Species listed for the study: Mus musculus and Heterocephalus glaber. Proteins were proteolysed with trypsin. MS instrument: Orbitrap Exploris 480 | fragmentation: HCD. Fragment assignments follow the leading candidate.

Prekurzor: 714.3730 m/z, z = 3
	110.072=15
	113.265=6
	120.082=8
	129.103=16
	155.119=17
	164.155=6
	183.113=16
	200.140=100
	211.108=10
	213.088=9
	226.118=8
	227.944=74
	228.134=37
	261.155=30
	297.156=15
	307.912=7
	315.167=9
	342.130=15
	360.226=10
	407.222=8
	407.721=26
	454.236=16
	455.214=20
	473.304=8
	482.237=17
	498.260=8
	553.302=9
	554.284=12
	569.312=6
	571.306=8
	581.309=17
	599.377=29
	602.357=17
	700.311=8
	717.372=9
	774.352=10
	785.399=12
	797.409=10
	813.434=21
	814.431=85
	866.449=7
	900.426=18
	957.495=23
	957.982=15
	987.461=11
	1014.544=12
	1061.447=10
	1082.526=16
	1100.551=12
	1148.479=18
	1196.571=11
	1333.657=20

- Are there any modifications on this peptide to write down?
  Yes. To be listed: deamidation on Q16.

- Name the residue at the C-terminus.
  Lysine, K.

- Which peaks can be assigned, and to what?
  y2 +NK: 261.16
y3 +V: 360.23
y4 +L: 473.30
y5 +Q[Deamidated]: 602.36
y6 +D: 717.37
y7 +P: 814.43
y7 2+: 407.72
y9 +SL: 1014.54
y12 +GFD: 1333.66
y14 2+ +HV: 785.40
y18 2+: 957.50
b2 +NL: 228.13
b3 +S: 315.17
y1-H2O: 129.10
y7-NH3: 797.41
b2-NH3: 211.11
b3-H2O: 297.16
b5-NH3: 498.26
b6-H2O: 554.28
b12-H2O: 1196.57
a2: 200.14
internal-PD: 213.09
internal-PDQ[Deamidated]: 342.13
internal-LPDQ[Deamidated]: 455.21
imm H: 110.07
imm F: 120.08

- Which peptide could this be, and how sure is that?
  NLSLSGHVGFDSLPDQ[Deamidated]LVNK, 90%

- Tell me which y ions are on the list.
  y2, y3, y4, y5, y6, y7, y9, y12, y14 and y18.

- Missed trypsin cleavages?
  No site was missed.

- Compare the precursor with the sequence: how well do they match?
  The computed m/z is 714.3673; the error is therefore +8.0 ppm.

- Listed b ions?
  b2 and b3.